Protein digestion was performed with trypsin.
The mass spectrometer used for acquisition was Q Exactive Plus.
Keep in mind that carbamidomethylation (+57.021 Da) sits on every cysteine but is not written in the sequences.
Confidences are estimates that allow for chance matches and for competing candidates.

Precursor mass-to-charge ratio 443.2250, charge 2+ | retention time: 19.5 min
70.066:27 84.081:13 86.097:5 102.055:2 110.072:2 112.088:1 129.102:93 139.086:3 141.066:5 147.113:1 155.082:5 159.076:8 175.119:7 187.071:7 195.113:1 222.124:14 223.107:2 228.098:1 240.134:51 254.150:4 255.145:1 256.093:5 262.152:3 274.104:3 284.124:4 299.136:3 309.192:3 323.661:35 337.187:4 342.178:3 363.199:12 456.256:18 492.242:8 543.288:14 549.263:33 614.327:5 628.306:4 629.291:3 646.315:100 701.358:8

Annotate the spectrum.
y1 175.119, y2 262.152, y3 363.199, y4 492.242, y5 549.263, y6 646.315, y6²⁺ 323.661, b2 240.134, b3 337.187, y6-H2O 628.306, y6-NH3 629.291, b2-H2O 222.124, b2-NH3 223.107, a3 309.192, internal-PG 155.082, internal-PGE 284.124, imm. P 70.066, imm. K-NH3 84.081, imm. E 102.055, imm. R-NH3 112.088

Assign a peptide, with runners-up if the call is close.
[-17.0265]-QKPGETSR (near certain, 99%)
Apparently also in the isolation window: ADSASPSPR/2 at m/z 444.22, with b2 187.071, b3 274.104, y4 456.256, y5 543.288, y6 614.327, y7 701.358